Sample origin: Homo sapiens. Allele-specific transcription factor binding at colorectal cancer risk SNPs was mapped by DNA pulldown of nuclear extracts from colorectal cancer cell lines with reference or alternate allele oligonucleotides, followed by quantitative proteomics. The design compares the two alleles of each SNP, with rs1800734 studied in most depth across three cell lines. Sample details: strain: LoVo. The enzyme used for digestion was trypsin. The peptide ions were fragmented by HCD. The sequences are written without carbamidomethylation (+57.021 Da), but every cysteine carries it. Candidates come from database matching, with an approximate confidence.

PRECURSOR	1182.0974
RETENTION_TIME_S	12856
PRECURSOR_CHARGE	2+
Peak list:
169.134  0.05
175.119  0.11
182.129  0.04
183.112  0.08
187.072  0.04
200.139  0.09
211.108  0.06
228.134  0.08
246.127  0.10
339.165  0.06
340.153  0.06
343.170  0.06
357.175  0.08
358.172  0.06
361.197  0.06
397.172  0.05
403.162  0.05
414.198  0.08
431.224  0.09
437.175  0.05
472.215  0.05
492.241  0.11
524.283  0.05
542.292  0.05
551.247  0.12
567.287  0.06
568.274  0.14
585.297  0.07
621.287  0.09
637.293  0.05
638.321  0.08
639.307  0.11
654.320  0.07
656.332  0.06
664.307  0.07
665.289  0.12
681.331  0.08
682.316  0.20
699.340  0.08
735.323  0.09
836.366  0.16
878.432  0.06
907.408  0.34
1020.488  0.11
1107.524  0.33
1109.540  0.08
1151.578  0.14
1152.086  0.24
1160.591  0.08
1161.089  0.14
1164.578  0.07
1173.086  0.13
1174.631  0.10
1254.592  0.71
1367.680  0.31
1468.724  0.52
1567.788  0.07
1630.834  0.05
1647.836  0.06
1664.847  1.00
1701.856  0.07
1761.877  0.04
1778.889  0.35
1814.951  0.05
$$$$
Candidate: QVEGK(carb)NPVTIFSLATNEMWR
Probability: 99%
Calculated mass: 2362.1740 Da
Protein: Single-stranded DNA-binding protein, mitochondrial (SSBP1, Q04837)
Protein's organism: Homo sapiens
Neutral mass: 2362.180 Da
Residues the ladder does not order: Q1-V2
What each peak is:
- 175.119: y1
- 187.072: EG internal
- 200.139: a2
- 211.108: b2-NH3
- 228.134: b2
- 339.165: b3-H2O
- 340.153: b3-NH3
- 343.170: GK(carb)N internal
- 357.175: b3
- 358.172: EGK(carb) internal
- 361.197: y2
- 397.172: b4-NH3
- 414.198: b4
- 472.215: EGK(carb)N internal
- 492.241: y3
- 567.287: b5-H2O
- 568.274: b5-NH3
- 585.297: b5
- 621.287: y4
- 681.331: b6-H2O
- 682.316: b6-NH3
- 699.340: b6
- 735.323: y5
- 836.366: y6
- 878.432: b8-NH3
- 907.408: y7
- 1020.488: y8
- 1107.524: y9
- 1109.540: y19-NH3 2+
- 1173.086: parent-H2O 2+
- 1254.592: y10
- 1367.680: y11
- 1468.724: y12
- 1567.788: y13
- 1647.836: y14-NH3
- 1664.847: y14
- 1761.877: y15-NH3
- 1778.889: y15